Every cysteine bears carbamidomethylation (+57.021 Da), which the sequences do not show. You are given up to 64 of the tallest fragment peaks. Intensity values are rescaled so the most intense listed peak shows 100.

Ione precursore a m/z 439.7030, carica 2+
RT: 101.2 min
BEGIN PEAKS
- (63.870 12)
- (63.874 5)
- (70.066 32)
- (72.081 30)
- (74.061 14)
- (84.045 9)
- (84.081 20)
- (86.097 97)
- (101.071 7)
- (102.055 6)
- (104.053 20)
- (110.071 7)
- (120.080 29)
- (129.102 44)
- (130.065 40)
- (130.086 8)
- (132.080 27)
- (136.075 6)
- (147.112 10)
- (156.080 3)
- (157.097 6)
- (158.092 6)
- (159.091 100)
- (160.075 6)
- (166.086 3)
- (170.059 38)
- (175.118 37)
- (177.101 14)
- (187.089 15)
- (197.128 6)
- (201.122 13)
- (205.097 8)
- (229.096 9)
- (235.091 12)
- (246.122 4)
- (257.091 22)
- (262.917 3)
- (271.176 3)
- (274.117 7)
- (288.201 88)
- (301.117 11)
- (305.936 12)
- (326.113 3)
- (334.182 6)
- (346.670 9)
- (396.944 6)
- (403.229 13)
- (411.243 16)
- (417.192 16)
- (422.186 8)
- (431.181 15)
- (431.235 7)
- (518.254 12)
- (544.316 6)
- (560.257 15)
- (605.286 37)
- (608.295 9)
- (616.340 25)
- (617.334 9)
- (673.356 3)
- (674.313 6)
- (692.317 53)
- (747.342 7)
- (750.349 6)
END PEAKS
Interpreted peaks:
86.097 → L/I immonium
158.092 → y1-NH3
159.091 → W immonium
175.118 → y1
246.122 → a2
271.176 → y2-NH3
274.117 → b2
288.201 → y2
403.229 → y3
518.254 → y4
605.286 → y5
674.313 → y6-H2O
692.317 → y6
Assignment: WSSDDLR
Confidence: 0.99
Other possibilities: n/a
Modified residues: none; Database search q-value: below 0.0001; Precursor neutral mass: 877.391 Da; Order taken from the database: none

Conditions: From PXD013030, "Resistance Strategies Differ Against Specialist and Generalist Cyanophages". Sample details: organism: Synechococcus; treatment: cyanophage infection. Protease: trypsin. The instrument in this experiment was Q Exactive; ions were fragmented by HCD.